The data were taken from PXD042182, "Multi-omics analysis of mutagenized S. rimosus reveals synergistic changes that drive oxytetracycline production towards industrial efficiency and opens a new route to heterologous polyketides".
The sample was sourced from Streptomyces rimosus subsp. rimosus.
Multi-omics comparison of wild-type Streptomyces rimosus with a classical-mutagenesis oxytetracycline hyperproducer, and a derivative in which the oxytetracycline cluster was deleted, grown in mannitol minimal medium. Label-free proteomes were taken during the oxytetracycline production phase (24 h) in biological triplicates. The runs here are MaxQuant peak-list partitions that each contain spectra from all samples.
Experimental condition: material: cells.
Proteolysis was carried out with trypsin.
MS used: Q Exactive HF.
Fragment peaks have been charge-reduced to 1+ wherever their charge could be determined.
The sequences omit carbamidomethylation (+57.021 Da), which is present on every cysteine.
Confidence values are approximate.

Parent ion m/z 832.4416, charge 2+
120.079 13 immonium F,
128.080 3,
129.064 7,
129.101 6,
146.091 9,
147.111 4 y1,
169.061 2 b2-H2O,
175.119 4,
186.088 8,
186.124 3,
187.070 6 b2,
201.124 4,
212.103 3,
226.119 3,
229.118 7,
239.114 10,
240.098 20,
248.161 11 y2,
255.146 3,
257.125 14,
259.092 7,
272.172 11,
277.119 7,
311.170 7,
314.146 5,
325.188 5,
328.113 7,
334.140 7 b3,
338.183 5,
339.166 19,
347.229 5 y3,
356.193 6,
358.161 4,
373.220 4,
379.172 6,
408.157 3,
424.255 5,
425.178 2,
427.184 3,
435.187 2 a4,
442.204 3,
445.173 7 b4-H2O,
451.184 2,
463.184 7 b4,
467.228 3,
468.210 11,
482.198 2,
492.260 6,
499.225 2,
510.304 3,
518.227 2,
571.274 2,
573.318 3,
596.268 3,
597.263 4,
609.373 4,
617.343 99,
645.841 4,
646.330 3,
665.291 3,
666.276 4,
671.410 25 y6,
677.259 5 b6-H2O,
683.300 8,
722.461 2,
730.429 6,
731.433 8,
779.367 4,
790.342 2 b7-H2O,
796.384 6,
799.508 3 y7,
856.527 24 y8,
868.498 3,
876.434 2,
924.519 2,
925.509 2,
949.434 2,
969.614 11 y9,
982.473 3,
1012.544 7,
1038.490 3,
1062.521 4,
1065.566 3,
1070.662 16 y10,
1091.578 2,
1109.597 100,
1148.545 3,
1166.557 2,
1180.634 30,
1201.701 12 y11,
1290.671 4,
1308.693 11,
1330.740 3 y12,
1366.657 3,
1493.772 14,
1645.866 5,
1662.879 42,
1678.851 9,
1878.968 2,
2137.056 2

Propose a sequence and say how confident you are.
EGFEMTIGKPQVVTK
Est. probability: 0.99

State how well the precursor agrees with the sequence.
Theoretical m/z = 832.4398, thus error = +2.1 ppm.

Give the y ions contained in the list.
y1, y2, y3, y6, y7, y8, y9, y10, y11 and y12.